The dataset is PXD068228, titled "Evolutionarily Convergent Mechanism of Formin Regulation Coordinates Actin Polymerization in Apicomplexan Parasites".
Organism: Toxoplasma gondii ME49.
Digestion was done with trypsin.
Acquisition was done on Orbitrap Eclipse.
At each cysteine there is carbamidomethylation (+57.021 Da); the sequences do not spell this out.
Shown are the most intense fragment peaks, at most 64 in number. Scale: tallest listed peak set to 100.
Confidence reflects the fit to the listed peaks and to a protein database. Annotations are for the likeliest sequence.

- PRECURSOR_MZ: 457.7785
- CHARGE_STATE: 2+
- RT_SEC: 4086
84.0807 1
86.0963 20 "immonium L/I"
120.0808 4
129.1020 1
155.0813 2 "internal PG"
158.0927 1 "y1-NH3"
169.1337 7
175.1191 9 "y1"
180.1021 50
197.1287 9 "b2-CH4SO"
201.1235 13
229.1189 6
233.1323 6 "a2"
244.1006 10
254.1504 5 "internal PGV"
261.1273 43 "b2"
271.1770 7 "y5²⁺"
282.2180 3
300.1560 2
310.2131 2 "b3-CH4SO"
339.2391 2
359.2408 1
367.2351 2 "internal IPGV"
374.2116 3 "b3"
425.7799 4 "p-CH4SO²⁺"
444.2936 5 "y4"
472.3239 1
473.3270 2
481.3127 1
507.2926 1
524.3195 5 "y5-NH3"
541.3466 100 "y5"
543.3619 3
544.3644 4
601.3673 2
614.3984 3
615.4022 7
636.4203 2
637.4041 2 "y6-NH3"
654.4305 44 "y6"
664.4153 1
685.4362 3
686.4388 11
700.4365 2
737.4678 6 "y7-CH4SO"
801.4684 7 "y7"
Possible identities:
1. LM[Oxidation]IPGVLR (very high)
Molecular formula: C41H75N11O10S
Theoretical neutral mass: 913.5419 Da
Precursor error: +0.6 ppm
Taxon: Toxoplasma gondii
Neutral mass: 913.542 Da
Order not fixed by the main ion series: G5-L7
Probably mixed in: DLAAALIAR, 2+, precursor 457.28. Ions: b2 229.1189, b3 300.1560, y3 359.2408, y4 472.3239, y5 543.3619, y6 614.3984, y7 685.4362